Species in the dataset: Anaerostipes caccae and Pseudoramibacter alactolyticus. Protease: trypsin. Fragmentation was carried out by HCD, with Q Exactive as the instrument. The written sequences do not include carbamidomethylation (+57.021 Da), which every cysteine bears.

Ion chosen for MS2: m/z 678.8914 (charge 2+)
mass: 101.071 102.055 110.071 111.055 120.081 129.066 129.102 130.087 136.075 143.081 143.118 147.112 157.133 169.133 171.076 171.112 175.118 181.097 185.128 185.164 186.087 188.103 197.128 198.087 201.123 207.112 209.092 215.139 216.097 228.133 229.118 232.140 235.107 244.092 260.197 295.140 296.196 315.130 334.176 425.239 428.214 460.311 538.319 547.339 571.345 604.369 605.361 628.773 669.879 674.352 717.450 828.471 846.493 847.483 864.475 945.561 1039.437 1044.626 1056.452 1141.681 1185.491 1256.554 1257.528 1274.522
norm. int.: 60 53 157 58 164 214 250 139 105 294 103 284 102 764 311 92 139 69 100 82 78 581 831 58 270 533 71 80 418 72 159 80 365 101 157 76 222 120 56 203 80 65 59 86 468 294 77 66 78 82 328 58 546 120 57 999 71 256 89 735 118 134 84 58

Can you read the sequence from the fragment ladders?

The 2+ precursor ion, m/z 678.8914, has neutral mass 1355.768 Da.

From the C-terminus, the y series, with water plus one proton (19.018) as its origin:
y1 147.112: +128.094 = K
y2 260.197: +113.085 = L/I
y4 460.311: +200.114 = tentatively L/I + S, or T + V, order unknown
y5 547.339: +87.028 = S
y6 604.369: +57.030 = G
y7 717.450: +113.081 = L/I
y8 846.493: +129.043 = E
y9 945.561: +99.068 = V
y10 1044.626: +99.065 = V
y11 1141.681: +97.055 = P
Subtracting the last y ion from MH+: 215.09 = tentatively N + T, or Q + S, order unknown

From these steps alone: {215.09}PVVELGS{200.114}LK. L stands for leucine or isoleucine, which have the same mass.

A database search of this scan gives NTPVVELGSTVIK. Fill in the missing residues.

215.09 = NT (calculated 215.091)
200.114 = TV (calculated 200.116)
Whole peptide: calculated 1355.766 Da, measured 1355.768.

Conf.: very strong
Labelled peaks: y1 +K at 147.112; y2 +I at 260.197; y4 +TV at 460.311; y5 +S at 547.339; y6 +G at 604.369; y7 +L at 717.450; y8 +E at 846.493; y9 +V at 945.561; y10 +V at 1044.626; y11 +P at 1141.681; y11++ at 571.345; b2 +NT at 216.097; y1-H2O at 129.102; y1-NH3 at 130.087; y8-H2O at 828.471; b2-H2O at 198.087; b3-H2O at 295.140; a2 at 188.103; prec-H2O++ at 669.879; int(LG-CO) at 143.118; int(PV-CO) at 169.133; int(LG) at 171.112; int(PV) at 197.128; int(TV) at 201.123; int(VE) at 229.118; int(PVV) at 296.196; int(PVVE) at 425.239; int(PVVEL) at 538.319; immonium E at 102.055